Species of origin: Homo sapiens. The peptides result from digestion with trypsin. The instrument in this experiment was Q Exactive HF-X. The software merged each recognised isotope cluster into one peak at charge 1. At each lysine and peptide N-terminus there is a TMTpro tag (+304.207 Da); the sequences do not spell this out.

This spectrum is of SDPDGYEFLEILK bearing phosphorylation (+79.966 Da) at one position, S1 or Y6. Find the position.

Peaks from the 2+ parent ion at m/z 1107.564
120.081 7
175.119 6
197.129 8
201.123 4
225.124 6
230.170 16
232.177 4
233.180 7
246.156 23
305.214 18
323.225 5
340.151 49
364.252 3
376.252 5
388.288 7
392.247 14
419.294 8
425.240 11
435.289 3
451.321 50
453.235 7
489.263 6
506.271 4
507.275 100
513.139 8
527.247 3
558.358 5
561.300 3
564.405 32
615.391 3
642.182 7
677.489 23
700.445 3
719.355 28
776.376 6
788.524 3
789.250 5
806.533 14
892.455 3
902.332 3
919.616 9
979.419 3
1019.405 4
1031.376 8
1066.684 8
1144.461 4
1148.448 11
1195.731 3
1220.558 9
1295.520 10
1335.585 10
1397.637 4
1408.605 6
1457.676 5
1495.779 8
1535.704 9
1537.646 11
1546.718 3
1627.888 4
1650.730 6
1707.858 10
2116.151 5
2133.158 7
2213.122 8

The ions b1+ at 392.247, b2+ at 507.275 and b4+ at 719.355 fit Y6 and not S1. Modification site Y6, peptide SDPDGY[+79.9663]EFLEILK.

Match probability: 99%
Ion assignments: imm. F = 120.081 | cleaved tag = 305.214 | a1+ = 364.252 | b1+ = 392.247 | y1+ = 451.321 | b2-H2O+ = 489.263 | b2+ = 507.275 | internal PDGY[+79.9663] = 513.139 | y2+ = 564.405 | internal PDGY[+79.9663]E = 642.182 | y3+ = 677.489 | b4+ = 719.355 | b5+ = 776.376 | y4-H2O+ = 788.524 | internal PDGY[+79.9663]EF = 789.250 | y4+ = 806.533 | y5+ = 919.616 | b6+ = 1019.405 | y6+ = 1066.684 | b7+ = 1148.448 | y7+ = 1195.731 | b8+ = 1295.520 | b9+ = 1408.605 | y9+ = 1495.779 | b10+ = 1537.646 | b11+ = 1650.730 | y11+ = 1707.858